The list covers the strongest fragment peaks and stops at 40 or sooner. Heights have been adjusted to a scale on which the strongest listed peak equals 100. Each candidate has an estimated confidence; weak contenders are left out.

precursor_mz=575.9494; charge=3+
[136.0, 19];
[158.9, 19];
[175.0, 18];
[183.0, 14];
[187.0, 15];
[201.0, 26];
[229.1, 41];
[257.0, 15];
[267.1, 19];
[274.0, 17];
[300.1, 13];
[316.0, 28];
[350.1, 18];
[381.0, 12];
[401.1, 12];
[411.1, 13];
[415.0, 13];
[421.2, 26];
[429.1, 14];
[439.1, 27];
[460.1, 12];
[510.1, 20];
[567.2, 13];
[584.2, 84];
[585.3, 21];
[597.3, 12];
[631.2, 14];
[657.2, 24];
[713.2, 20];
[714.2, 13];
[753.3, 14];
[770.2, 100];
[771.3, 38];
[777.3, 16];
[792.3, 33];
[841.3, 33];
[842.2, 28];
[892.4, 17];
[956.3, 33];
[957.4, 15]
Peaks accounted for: 136.0: immonium Y | 175.0: y1 | 201.0: a2 | 229.1: b2 | 257.0: y2-NH3 | 274.0: y2 | 421.2: y3 or y7++ | 429.1: a4 | 439.1: b4-H2O | 510.1: b5-H2O | 567.2: y4-NH3 | 584.2: y4 | 585.3: y4 iso1 | 657.2: b6 | 713.2: y5 | 770.2: y6 | 771.3: y6 iso1 | 841.3: y7 | 956.3: y8 or b9
Proposed sequence: EVIDAELDAGEYFVR - high
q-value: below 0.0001
Protein match: Peptidase-like (Tery_1892, Q114C6)
Neutral mass: 1724.826 Da
Stretches of unproven order: E1-V2, I3-E6, L7-D8, Y12-F13

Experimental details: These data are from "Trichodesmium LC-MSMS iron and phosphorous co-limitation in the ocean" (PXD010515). The sample is from Trichodesmium erythraeum IMS101. Enzyme used for proteolysis: trypsin. Recorded on Orbitrap Fusion. MS2 resolution: low (0.5 m/z tolerance).